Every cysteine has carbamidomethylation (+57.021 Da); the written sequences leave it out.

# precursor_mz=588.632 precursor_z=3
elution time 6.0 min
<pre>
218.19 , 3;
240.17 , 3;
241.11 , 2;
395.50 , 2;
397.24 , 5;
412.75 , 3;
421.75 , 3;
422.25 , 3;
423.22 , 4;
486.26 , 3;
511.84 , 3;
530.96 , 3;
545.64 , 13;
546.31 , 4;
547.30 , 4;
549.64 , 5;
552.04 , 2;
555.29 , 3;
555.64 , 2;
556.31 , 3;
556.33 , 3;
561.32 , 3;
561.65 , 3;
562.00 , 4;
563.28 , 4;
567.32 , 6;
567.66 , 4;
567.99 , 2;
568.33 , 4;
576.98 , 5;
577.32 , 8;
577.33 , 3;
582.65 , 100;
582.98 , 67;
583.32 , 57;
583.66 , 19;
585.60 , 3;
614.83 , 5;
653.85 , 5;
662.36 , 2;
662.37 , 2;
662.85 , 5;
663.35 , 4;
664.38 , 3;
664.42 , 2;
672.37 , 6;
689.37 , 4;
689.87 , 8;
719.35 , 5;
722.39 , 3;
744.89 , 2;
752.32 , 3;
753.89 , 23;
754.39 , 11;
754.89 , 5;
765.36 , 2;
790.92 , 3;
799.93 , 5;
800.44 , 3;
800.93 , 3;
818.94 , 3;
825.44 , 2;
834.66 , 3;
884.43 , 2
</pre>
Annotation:
mz,ion
423.22,y3+ +EKM(ox)
753.89,y12++
545.64,y13+++ +K
582.65,p-H2O+++
Ranking:
#1 EKEAKQQEEKIEKM(ox) [99%]
Mods: oxidation on M14 | Elemental formula: C73H126N20O28S | Calculated mass: 1762.8771 Da | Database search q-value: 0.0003 | Source protein: Tubulin-specific chaperone A (TBCA, O75347) | Organism: Homo sapiens

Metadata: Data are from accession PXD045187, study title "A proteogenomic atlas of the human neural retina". The sample comes from Homo sapiens. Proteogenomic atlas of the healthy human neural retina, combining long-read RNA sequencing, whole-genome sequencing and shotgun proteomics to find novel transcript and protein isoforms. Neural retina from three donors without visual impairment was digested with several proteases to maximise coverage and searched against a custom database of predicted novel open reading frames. The protease used was chymotrypsin. The mass spectrometer used for acquisition was timsTOF Pro 2. Expect fragment mass errors of up to 0.5 m/z.